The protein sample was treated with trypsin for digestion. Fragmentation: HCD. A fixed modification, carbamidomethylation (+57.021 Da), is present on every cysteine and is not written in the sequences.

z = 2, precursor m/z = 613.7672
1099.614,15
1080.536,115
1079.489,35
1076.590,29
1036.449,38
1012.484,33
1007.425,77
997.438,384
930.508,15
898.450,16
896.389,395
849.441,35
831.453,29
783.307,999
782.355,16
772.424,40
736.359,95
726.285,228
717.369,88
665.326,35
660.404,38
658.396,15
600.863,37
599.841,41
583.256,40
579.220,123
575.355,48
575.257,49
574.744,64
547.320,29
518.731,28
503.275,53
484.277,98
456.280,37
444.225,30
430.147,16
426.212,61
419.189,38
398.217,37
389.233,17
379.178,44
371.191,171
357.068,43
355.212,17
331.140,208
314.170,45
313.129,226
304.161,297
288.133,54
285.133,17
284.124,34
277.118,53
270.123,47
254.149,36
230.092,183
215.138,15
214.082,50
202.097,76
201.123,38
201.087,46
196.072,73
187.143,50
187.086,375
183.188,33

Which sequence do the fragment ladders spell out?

Precursor: m/z 613.7672; charge: 2+; neutral mass: 1225.520 Da.

y ions, from the C-terminus, starting at water plus a proton (19.018):
y2 304.161: +285.143 = a gap, perhaps E + R, or V + W
y3 419.189: +115.028 = D
y4 579.220: +160.031 = C(+57.02)
y5 726.285: +147.065 = F
y6 783.307: +57.022 = G
y7 896.389: +113.082 = L/I
y8 997.438: +101.049 = T
What remains between the final y ion and the whole peptide (MH+)? 229.09 = a gap, perhaps D + N, or Q + T

b ions, from the N-terminus, starting at a proton (1.007):
b? 230.092: +229.085 = a gap, perhaps D + N
b? 331.140: +101.048 = T
b? 444.225: +113.085 = L/I

Partial sequence: <gap 229.085>TLGFCD<gap 285.143>. Each L may be isoleucine.

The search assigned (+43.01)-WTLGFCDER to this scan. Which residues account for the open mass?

229.085 = (+43.01)-W (calculated 229.085)
285.143 = ER (calculated 285.144)
Calculated mass 1225.519 Da; observed 1225.520 Da.

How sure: 99%
Assigned peaks: int TL-CO at 187.143; a(1) at 202.097; int TL at 215.138; b(1) at 230.092; y(2) at 304.161; b(2)-H2O at 313.129; b(2) at 331.140; y(3) at 419.189; b(3)-H2O at 426.212; b(3) at 444.225; y(4) at 579.220; y(5) at 726.285; y(6) at 783.307; y(7) at 896.389; y(8) at 997.438